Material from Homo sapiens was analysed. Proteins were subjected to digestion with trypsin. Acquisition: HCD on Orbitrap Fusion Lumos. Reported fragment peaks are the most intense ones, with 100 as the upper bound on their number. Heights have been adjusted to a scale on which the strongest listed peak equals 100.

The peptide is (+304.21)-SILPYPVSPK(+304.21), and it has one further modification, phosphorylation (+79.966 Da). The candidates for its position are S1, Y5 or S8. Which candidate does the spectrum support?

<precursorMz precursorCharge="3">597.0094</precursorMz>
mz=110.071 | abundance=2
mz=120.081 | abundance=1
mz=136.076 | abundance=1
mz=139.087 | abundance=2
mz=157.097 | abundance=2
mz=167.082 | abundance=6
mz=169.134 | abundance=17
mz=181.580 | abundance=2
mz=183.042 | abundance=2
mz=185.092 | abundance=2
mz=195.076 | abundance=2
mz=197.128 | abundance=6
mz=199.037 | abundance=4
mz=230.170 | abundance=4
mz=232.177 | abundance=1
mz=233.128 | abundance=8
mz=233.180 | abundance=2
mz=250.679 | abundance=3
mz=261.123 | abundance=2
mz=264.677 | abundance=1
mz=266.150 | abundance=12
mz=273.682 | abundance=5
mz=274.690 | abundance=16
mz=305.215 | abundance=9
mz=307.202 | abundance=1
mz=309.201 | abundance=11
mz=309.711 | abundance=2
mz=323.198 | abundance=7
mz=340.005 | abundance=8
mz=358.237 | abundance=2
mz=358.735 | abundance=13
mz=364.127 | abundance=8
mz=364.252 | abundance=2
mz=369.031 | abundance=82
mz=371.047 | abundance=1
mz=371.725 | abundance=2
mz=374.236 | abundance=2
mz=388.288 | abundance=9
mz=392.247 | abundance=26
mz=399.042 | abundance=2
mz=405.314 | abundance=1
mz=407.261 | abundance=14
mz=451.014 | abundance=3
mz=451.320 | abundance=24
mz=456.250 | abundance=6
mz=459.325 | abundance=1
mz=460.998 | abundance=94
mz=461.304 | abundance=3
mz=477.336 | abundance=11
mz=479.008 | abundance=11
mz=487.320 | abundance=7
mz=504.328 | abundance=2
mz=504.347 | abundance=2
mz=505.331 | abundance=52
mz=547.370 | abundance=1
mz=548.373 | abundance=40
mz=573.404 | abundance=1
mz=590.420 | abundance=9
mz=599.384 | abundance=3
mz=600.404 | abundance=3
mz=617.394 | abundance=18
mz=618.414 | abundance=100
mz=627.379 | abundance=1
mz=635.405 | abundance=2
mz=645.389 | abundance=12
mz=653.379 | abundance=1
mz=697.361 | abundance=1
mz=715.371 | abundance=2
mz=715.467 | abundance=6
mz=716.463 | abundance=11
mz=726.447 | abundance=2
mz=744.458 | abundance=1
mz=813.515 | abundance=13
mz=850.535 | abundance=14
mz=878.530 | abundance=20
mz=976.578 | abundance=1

The modification lies on S8, hence (+304.21)-SILPYPVS(+79.97)PK(+304.21). With the modification on S8 there is a fit to y5++ at 456.250, y3+ at 715.371 and b5+ at 878.530; with it on Y5 there is not. Placement on S8 fits b1+ at 392.247, b2+ at 505.331 and b3+ at 618.414; placement on S1 does not.

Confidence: 99%
Explained peaks:
y1+ 451.320
y2+ 548.373
y2++ 274.690
y3+ 715.371
y5++ 456.250
b1+ 392.247
b2+ 505.331
b3+ 618.414
b4+ 715.467
b5+ 878.530
y3-H3PO4+ 617.394
y3-H2O+ 697.361
y3-H3PO4++ 309.201
y4-H3PO4+ 716.463
y4-H3PO4++ 358.735
y5-H3PO4+ 813.515
y5-H3PO4++ 407.261
y6-H3PO4+ 976.578
b2-H2O+ 487.320
b3-H2O+ 600.404
a1+ 364.252
a2+ 477.336
a3+ 590.420
a5+ 850.535
PV-CO internal 169.134
PV internal 197.128
PY-CO internal 233.128
PY internal 261.123
PVS(+79.97) internal 364.127
Imm-Y 136.076
cleaved tag 305.215